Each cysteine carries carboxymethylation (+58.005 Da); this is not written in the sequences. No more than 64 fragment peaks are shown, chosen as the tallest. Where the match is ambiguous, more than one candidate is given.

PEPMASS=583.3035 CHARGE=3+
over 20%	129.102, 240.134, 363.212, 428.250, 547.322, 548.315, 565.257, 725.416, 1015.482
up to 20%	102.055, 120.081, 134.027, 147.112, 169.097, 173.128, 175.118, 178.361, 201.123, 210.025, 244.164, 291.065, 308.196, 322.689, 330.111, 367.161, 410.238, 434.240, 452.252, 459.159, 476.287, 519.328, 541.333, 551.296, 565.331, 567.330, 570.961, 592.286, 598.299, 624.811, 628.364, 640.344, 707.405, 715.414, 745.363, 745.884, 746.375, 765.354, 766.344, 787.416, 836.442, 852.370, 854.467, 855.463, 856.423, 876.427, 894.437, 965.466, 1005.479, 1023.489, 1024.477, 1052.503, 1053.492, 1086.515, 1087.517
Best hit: EKPPLPACEPSLPSPK [confident]
Mods: only the fixed ones
Chemical formula: C78H126N18O25S
Monoisotopic mass: 1746.8862 Da
Explained intensity: 65%
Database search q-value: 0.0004
Protein's organism: Homo sapiens
Order not fixed by the main ion series: E1-K2, P13-S14
Peak identities: y7 725.416; y7++ 363.212; y4 428.250; b5-H2O 547.322; y1-H2O 129.102; b2-H2O 240.134; b5-NH3 548.315; y9 1015.482; internal PPL 308.196; y6 628.364; a1 102.055; y2 244.164; y14++ 745.884; b7-H2O 715.414; b9 1023.489; internal SL 201.123; b9-H2O 1005.479; b5 565.331; y11++ 592.286; b8 894.437; b3-H2O++ 169.097; internal SL-CO 173.128; b8-H2O 876.427; y5 541.333; y10 isotope 1087.517; internal CE 291.065; b4 452.252; y10 1086.515; b4-H2O 434.240; internal PPLPA 476.287; y8 isotope 855.463; y4-H2O 410.238; y7-H2O 707.405; y8-H2O 836.442; y8 854.467; b6-H2O++ 322.689; y1 147.112; internal PAC 330.111

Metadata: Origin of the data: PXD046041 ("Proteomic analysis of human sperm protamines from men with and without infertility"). The sample analysed here came from Homo sapiens. Sample conditions: material: sperm; extract: acid-extracted protamines, gel bands of protamine 1 and 2. Cleaved with trypsin. Measured on Orbitrap Fusion Lumos.